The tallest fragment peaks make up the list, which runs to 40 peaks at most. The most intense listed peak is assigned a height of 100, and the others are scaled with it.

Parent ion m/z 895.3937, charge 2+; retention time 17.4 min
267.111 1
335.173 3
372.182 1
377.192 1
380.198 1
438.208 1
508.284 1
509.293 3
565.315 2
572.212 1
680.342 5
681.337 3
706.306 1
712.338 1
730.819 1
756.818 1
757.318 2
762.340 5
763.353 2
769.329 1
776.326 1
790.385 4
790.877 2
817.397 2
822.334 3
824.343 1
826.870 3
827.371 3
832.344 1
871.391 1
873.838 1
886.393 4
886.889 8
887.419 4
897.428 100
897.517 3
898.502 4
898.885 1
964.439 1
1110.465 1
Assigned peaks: {"y3 +GMK": 335.173, "y9": 1110.465, "y13^2": 762.340, "y14^2 +E": 826.870, "b2 +HE": 267.111, "b3 +L": 380.198, "b4 +K": 508.284, "b5 +G": 565.315, "b6 +D": 680.342, "b7 +H": 817.397, "b13^2": 756.818, "b14^2 +M": 822.334, "prec-H2O^2": 886.393, "prec-NH3^2": 886.889, "b13^2 M+1": 757.318, "y14^2 M+1": 827.371}
Candidates, best first:
1) HELKGDHFMMNDGMK - 99%
Mods: none
Precursor error: -1.0 ppm
Cleavages seen: 10 of 14
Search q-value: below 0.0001
Neutral mass: 1788.773 Da

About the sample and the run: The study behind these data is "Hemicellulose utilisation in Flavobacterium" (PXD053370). Source species: Flavobacterium sp. F52. Recorded for this sample: strain: DSM2064 (UW101); material: whole cells; medium: minimal A medium with xyloglucan. Enzyme used for proteolysis: trypsin. The experiment used Orbitrap Fusion as its mass spectrometer.